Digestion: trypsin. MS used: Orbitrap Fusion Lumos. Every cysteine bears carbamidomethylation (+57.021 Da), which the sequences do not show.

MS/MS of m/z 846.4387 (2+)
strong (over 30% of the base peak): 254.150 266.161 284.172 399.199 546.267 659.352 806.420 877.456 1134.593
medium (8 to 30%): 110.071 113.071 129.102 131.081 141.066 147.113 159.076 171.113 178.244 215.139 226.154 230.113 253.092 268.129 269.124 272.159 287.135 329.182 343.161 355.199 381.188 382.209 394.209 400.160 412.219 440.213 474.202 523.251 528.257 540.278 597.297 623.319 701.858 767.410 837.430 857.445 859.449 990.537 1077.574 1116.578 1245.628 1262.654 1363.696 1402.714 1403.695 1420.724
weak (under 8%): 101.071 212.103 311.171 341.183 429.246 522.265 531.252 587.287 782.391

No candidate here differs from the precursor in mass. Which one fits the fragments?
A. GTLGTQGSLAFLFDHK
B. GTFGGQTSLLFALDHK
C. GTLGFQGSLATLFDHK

GTLGTQGSLAFLFDHK, labeled A. Matches (b and y ions) = 17 for A, 5 for B and 11 for C.

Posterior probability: 99%
Ions assigned: {"284.172": "y2", "1134.593": "y10", "546.267": "y4", "877.456": "y7", "254.150": "b3-18", "806.420": "y6", "659.352": "y5", "266.161": "y2-18", "399.199": "y3", "1077.574": "y9", "1420.724": "y13", "1245.628": "y11-17", "990.537": "y8", "412.219": "b5-18", "159.076": "b2", "110.071": "immonium H", "1262.654": "y11", "329.182": "b4", "540.278": "b6-18", "1116.578": "y10-18", "1363.696": "y12", "253.092": "DH internal", "230.113": "TQ internal", "528.257": "y4-18", "1402.714": "y13-18", "129.102": "y1-18", "701.858": "y13-18^2", "269.124": "GTQ-18 internal", "381.188": "y3-18", "141.066": "b2-18", "400.160": "FDH internal", "859.449": "y7-18", "272.159": "b3", "215.139": "TL internal", "767.410": "y14^2", "623.319": "y11-17^2", "287.135": "GTQ internal", "837.430": "parent-18^2", "1403.695": "y13-17", "597.297": "b7-18", "171.113": "LG internal", "147.113": "y1", "131.081": "a2", "212.103": "TQ-18 internal", "311.171": "b4-18", "101.071": "immonium Q"}